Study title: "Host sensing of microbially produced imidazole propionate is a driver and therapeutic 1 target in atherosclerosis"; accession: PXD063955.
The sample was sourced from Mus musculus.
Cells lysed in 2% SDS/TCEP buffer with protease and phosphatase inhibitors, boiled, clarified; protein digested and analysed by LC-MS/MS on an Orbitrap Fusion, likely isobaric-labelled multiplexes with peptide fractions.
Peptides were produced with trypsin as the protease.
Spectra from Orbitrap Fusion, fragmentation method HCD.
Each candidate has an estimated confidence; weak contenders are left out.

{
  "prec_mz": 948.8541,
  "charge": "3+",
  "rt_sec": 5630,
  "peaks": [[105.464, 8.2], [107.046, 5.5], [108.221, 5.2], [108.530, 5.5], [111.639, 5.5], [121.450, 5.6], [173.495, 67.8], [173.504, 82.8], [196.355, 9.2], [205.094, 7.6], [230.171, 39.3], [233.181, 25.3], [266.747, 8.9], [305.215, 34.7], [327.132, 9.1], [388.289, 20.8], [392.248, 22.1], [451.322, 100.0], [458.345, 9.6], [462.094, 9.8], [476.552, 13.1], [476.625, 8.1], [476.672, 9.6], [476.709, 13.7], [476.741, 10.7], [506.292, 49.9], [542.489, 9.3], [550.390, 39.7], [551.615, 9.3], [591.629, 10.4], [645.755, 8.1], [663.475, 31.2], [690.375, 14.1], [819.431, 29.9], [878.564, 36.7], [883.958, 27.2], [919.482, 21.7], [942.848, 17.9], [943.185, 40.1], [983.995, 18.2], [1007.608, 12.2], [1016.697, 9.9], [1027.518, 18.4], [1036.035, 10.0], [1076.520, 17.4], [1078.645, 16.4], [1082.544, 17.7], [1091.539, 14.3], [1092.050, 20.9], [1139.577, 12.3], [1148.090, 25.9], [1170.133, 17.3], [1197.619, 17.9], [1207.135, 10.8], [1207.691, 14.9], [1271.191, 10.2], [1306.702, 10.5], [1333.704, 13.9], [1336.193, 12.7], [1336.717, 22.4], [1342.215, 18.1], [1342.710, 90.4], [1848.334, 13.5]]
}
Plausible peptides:
  (tmtpro)-SNPSEQEEK(tmtpro)EAESQLVK(tmtpro) (secure, 99%)
Modified residues: a TMTpro tag on the N-terminus, a TMTpro tag on K9 and a TMTpro tag on K17 | Elemental formula: C103[13C]21H205N25[15N]6O43 | Precursor error: +2.5 ppm | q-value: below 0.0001 | Protein match: DnaJ homolog subfamily C member 3 (Dnajc3, Q91YW3) | Location: 134-150 | Organism: Mus musculus | Observed mass: 2843.540 Da | Order not shown by the fragments: P3-S4, E5-E7, E8-K9
Marked peaks:
ion	m/z
intact tag	305.22
b1	392.25
y1	451.32
b2	506.29
y2	550.39
y3	663.48
b4	690.38
y5	878.56
b10++	883.96
b11++	919.48
parent-H2O+++	942.85
parent-NH3+++	943.19
b12++	984.00
y6	1007.61
b13++	1027.52
b7	1076.52
y7	1078.65
b14-H2O++	1082.54
b14++	1091.54
b14++ iso1	1092.05
b15-NH3++	1139.58
b15++	1148.09
y15++	1170.13
b16++	1197.62
y8	1207.69